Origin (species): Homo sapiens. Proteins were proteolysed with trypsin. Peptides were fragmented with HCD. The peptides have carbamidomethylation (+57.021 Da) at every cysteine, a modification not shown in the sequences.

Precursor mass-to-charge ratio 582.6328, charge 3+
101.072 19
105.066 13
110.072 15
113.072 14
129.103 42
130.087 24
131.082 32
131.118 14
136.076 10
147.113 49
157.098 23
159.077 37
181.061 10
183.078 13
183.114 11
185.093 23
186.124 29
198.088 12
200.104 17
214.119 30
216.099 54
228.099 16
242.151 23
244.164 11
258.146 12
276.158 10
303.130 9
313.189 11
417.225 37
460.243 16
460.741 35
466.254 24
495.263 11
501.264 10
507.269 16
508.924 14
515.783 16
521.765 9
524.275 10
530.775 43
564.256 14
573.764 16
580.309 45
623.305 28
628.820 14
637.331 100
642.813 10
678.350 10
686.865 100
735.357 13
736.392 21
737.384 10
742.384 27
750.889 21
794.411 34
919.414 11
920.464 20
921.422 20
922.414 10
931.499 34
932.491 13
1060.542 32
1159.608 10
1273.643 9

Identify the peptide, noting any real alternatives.
ASSQVNVEGQSRLNEK
Estimated probability: 99%

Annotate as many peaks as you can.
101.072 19 imm(Q)
105.066 13 ?
110.072 15 ?
113.072 14 ?
129.103 42 y1-H2O
130.087 24 y1-NH3
131.082 32 a2
131.118 14 ?
136.076 10 ?
147.113 49 y1
157.098 23 ?
159.077 37 b2
181.061 10 ?
183.078 13 ?
183.114 11 ?
185.093 23 ?
186.124 29 int(VN-CO)
198.088 12 int(SQ-H2O)
200.104 17 ?
214.119 30 int(VN)
216.099 54 int(SQ)
228.099 16 b3-H2O
242.151 23 ?
244.164 11 ?
258.146 12 y2-H2O
276.158 10 y2
303.130 9 int(SSQ)
313.189 11 int(VNV)
417.225 37 ?
460.243 16 ?
460.741 35 ?
466.254 24 y8 2+
495.263 11 ?
501.264 10 ?
507.269 16 ?
508.924 14 ?
515.783 16 ?
521.765 9 y9-H2O 2+
524.275 10 ?
530.775 43 y9 2+
564.256 14 ?
573.764 16 ?
580.309 45 y10 2+
623.305 28 ?
628.820 14 y11-NH3 2+
637.331 100 y11 2+
642.813 10 ?
678.350 10 y12-NH3 2+
686.865 100 y12 2+
735.357 13 ?
736.392 21 ?
737.384 10 ?
742.384 27 y13-NH3 2+
750.889 21 y13 2+
794.411 34 y14 2+
919.414 11 ?
920.464 20 ?
921.422 20 ?
922.414 10 ?
931.499 34 y8
932.491 13 ?
1060.542 32 y9
1159.608 10 y10
1273.643 9 y11

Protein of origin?
Regulator of G-protein signaling 10 (RGS10, O43665), residues 102 to 117.